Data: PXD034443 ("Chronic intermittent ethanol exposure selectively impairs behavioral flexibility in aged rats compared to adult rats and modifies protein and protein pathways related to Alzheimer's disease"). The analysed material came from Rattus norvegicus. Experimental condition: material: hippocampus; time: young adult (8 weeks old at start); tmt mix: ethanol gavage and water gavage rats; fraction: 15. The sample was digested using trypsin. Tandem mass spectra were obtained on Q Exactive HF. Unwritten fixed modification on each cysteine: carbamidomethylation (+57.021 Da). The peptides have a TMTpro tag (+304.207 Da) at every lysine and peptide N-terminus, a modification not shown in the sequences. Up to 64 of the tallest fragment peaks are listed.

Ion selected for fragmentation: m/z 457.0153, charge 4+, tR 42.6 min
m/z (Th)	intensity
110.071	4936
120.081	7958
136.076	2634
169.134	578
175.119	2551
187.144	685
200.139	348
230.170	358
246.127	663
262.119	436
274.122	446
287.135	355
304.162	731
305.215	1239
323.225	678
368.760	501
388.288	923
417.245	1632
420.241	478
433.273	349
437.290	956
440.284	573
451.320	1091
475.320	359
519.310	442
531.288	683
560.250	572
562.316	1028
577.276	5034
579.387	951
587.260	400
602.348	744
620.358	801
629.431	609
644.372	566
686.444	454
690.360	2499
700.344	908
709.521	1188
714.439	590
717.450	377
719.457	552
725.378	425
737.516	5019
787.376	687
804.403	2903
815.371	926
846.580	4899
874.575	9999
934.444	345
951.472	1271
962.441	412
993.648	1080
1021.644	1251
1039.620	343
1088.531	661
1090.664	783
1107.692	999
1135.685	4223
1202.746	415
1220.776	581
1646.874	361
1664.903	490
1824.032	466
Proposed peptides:
* KHFNICLER (prob. 99%)
Molecular formula: C69[13C]14H135N19[15N]4O20S | Monoisotopic mass: 1824.0326 Da | Share of listed intensity explained: 72% | Cleavages seen: 8 of 8 | Protein: Double C2-like domain-containing protein alpha (Doc2a, P70611) | Position in protein: 210-218 | Stretches of unproven order: none
Explained peaks: b2 874.575, imm F 120.081, y4 577.276, b1 737.516, imm H 110.071, a2 846.580, b4 1135.685, y6 804.403, y1 175.119, y5 690.360, y3 417.245, y7 951.472, b3 1021.644, tag ion 305.215, a1 709.521, a3 993.648, a4 1107.692, y2 304.162, y6-NH3 787.376, internal IC-CO 246.127, y8 1088.531, y4-NH3 560.250, internal IC 274.122, internal FN 262.119, y2-NH3 287.135, y7-NH3 934.444